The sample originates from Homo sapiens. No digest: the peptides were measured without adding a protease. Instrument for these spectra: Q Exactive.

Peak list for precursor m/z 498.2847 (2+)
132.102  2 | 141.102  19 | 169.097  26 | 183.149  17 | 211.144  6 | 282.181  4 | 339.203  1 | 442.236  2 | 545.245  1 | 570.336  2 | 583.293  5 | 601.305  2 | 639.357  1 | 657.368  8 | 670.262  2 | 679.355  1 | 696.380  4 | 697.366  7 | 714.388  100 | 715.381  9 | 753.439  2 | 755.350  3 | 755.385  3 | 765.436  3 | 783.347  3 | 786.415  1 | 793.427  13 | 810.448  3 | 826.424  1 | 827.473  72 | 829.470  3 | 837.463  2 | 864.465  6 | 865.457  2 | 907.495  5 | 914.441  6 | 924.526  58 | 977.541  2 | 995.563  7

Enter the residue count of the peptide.
10 amino acid residues.

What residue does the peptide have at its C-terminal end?
L/I = leucine or isoleucine.

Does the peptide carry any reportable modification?
The answer is no.

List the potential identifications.
1) APIGSRGPQL - 99%

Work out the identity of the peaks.
* 714.388 = y7
* 827.473 = y8
* 924.526 = y9
* 169.097 = b2
* 141.102 = a2
* 183.149 = int(PI-CO)
* 657.368 = y6
* 995.563 = p
* 697.366 = y7-NH3
* 211.144 = int(PI)
* 864.465 = b9
* 907.495 = y9-NH3
* 696.380 = y7-H2O
* 282.181 = b3
* 810.448 = y8-NH3
* 570.336 = y5
* 132.102 = y1
* 339.203 = b4
* 639.357 = b7

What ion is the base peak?
The peak at m/z 714.388 is assigned to y7, which represents the last 7 residues (GSRGPQL), charge 1+.

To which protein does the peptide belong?
Uridine diphosphate glucose pyrophosphatase NUDT22 (NUDT22, Q9BRQ3), residues 69 to 78.

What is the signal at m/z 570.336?
The annotation at m/z 570.336 is y5, which stands for the last 5 residues (RGPQL), charge 1+.